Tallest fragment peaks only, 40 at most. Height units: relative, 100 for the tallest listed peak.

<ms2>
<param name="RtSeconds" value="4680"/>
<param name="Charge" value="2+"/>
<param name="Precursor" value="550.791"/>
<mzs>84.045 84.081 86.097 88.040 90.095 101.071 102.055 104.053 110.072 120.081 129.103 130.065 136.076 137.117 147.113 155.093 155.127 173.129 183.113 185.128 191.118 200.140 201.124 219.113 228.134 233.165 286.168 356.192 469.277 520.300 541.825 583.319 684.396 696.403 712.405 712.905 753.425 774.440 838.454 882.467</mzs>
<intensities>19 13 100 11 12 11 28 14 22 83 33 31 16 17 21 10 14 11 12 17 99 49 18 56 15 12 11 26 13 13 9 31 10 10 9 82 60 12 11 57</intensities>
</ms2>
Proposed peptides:
1. AFEGLNLGNR(+10) [99%]
Modified residues: a heavy SILAC label on R10
Elemental formula: C41[13C]6H75N11[15N]4O15
Theoretical neutral mass: 1099.5650 Da
Intensity explained: 60%
Bonds covered: 7 of 9
Protein match: procollagen-proline 4-dioxygenase (PH4alphaEFB, Q9VA69)
Protein positions: 451-460
Protein's organism: Drosophila melanogaster
Observed mass: 1099.567 Da
Residues whose order the peaks leave open: A1-F2, G8-N9
Marked peaks: 185.128 -> y1+, 356.192 -> y3+, 469.277 -> y4+, 583.319 -> y5+, 696.403 -> y6+, 753.425 -> y7+, 882.467 -> y8+, 219.113 -> b2+, 191.118 -> a2+, 200.140 -> internal-LN-CO, 228.134 -> internal-LN, 84.045 -> E-H2O immonium, 86.097 -> L/I immonium, 102.055 -> E immonium, 120.081 -> F immonium

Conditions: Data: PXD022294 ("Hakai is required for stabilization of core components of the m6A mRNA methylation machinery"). The sample material stems from Drosophila melanogaster. Sample conditions: strain: S2R+; material: cells; silac mix: Hakai knockdown (heavy) vs lacZ control knockdown (light), forward. The digest was prepared with trypsin. Recorded with HCD fragmentation (instrument: Q Exactive Plus).